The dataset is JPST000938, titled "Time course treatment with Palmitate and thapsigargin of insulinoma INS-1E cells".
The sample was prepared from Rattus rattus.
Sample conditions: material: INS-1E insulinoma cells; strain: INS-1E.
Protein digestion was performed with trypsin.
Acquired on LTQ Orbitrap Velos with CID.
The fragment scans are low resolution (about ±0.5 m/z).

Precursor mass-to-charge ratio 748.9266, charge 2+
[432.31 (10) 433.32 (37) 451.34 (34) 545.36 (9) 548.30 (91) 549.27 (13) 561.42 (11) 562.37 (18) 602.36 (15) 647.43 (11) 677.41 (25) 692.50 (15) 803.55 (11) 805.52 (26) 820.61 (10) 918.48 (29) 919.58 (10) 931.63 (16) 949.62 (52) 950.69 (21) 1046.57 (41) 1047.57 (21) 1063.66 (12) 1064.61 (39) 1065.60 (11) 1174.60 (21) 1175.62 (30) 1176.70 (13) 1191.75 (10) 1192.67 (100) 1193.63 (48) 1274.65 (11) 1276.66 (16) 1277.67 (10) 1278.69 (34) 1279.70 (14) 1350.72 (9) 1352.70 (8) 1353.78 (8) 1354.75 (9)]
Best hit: (itraq8)-QDEQLQK(itraq8), 99%
Mods: an iTRAQ 8-plex tag on the N-terminus and an iTRAQ 8-plex tag on K7
Chemical formula: C50[13C]14H109N17[15N]2O21
Calculated monoisotopic mass: 1495.8456 Da
Error: -4.6 ppm
Intensity explained: 55%
Cleavages seen: 6 of 6
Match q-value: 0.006
From protein: Clathrin light chain A (Clta, P08081)
Protein positions: 150-156
Measured neutral mass: 1495.839 Da
Order not shown by the fragments: none
Explained peaks:
* 451.34 = y1
* 692.50 = y3
* 820.61 = y4
* 949.62 = y5
* 1064.61 = y6
* 433.32 = b1
* 548.30 = b2
* 677.41 = b3
* 805.52 = b4
* 918.48 = b5
* 1046.57 = b6
* 561.42 = y2-18
* 562.37 = y2-17
* 803.55 = y4-17
* 931.63 = y5-18
* 549.27 = b2 M+1
* 919.58 = b5 M+1
* 950.69 = y5 M+1
* 1065.60 = y6 M+1